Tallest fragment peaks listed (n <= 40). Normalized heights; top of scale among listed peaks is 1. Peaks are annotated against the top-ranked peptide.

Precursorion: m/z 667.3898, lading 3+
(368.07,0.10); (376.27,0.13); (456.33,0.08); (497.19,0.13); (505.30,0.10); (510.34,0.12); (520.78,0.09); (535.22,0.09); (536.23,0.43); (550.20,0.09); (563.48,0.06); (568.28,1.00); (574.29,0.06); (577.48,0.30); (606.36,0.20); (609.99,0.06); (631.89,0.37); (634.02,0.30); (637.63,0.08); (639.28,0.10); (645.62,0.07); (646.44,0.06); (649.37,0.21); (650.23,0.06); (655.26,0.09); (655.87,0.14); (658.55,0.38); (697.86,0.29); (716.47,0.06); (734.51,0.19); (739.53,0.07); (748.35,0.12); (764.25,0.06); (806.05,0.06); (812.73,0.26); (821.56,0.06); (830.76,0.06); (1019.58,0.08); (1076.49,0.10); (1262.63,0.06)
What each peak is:
y1 +K[+229.1629] 376.27
y2 +E 505.30
y3 +T 606.36
y4 +Q 734.51
y4 2+ 368.07
y9 2+ 637.63
b6 2+ 456.33
b7 2+ +E 520.78
b8 2+ +L 577.48
b9 2+ +L 634.02
b10 2+ +Q 697.86
b11 2+ +T 748.35
b12 2+ +E 812.73
y4-H2O 716.47
y7-H2O 2+ 536.23
b8-H2O 2+ 568.28
b11-H2O 2+ 739.53
Proposed sequence: [+229.1629]-VFHIANELLQTEK[+229.1629] (secure)
Formula: C86[13C]8H152N20[15N]2O25; Species: Homo sapiens; Neutral mass: 1999.148 Da; Order not fixed by the main ion series: V1-I4, A5-N6

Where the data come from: The sample derives from Homo sapiens. Experimental condition: fraction: 5. Digestion enzyme: trypsin. Mass spectrometer Orbitrap Fusion Lumos, fragmentation CID. MS2 resolution: low (0.5 m/z tolerance).